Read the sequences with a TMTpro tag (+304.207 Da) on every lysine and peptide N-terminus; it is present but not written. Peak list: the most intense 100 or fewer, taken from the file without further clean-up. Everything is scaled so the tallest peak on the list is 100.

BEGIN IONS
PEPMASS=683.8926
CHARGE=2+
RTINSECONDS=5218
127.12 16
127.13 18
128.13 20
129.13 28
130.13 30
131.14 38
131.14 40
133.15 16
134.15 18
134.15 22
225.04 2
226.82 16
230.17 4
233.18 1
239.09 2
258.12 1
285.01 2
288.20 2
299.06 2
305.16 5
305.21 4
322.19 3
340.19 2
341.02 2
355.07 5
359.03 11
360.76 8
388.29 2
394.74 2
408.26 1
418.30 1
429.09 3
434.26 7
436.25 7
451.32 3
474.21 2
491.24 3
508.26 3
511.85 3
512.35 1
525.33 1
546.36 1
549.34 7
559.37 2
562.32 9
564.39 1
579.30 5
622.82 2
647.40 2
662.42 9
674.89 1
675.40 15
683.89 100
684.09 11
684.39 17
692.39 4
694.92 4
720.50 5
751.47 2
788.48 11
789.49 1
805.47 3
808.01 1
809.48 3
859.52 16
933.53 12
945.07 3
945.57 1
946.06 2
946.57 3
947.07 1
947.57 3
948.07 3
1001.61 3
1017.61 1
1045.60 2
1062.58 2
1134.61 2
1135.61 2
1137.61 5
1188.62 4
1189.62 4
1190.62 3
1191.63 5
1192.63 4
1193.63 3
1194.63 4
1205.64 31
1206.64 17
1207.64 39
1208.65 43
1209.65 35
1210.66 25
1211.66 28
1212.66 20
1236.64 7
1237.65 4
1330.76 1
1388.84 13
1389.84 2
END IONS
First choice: EQILAWFR
Chance of being right: 99%
Runners-up: none
Modifications: only the fixed ones
Formula: C59[13C]7H100N14[15N]2O15
Explained intensity: 50%
Protein match: PLD phosphodiesterase domain-containing protein (Bd3603, Q6MHE6)
Residues: 450-457
Species: Bdellovibrio bacteriovorus
Measured neutral mass: 1365.771 Da
Ions assigned: 127.12 is reporter ion | 127.13 is reporter ion | 128.13 is reporter ion | 129.13 is reporter ion | 130.13 is reporter ion | 131.14 is reporter ion | 131.14 is reporter ion | 133.15 is reporter ion | 134.15 is reporter ion | 134.15 is reporter ion | 305.16 is y2-NH3 | 305.21 is intact tag | 322.19 is y2 | 434.26 is b1 | 491.24 is y3-NH3 | 508.26 is y3 | 562.32 is b2 | 579.30 is y4 | 647.40 is a3 | 674.89 is parent-H2O 2+ | 675.40 is b3 | 683.89 is parent 2+ | 684.39 is parent 2+ iso1 | 692.39 is y5 | 788.48 is b4 | 789.49 is b4 iso1 | 805.47 is y6 | 859.52 is b5 | 933.53 is y7 | 1045.60 is b6
Looks chimeric with: MILPLEITDLRK (3+, m/z 684.09): 451.32 is y1 | 549.34 is b2 | 662.42 is b3 | 720.50 is y3 | 1330.76 is b9 | 1388.84 is y9

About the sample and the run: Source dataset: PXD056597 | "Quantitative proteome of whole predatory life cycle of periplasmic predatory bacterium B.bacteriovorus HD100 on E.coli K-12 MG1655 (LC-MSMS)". Biological source: Bdellovibrio bacteriovorus HD100. Experimental condition: strain: HD100 and K-12 MG1655; material: cell pellet; genotype: wild type; medium: Ca/HEPES buffer. Proteolysis: trypsin. MS instrument: Orbitrap Fusion Lumos.